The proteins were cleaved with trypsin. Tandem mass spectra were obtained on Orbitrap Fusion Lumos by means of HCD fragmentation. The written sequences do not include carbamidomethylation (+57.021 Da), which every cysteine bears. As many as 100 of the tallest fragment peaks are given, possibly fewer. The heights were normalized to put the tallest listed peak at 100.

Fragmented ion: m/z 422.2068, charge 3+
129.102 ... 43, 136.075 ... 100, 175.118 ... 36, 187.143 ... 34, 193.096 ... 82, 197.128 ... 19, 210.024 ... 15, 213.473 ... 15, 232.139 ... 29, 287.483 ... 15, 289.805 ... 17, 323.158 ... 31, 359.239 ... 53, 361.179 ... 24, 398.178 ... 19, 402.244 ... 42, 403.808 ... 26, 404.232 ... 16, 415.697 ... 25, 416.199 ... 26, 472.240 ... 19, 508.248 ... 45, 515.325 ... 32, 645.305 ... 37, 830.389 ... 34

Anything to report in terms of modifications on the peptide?
Modifications to report: none.

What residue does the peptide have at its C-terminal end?
It is arginine (R).

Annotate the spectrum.
immonium Y = 136.08, y1 = 175.12, a2 = 193.10, y2 = 232.14, y5²⁺ = 323.16, y3 = 361.18, y7²⁺ = 415.70, p-H2O³⁺ = 416.20, y8²⁺ = 472.24, y4 = 508.25, y5 = 645.31, y7 = 830.39

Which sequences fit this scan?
{"GYTLGQHFEGR": "99%"}

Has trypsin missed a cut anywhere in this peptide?
Missed cleavages: none.

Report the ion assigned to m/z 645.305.
The m/z 645.305 peak is y5, meaning the last 5 residues (HFEGR), charge 1+.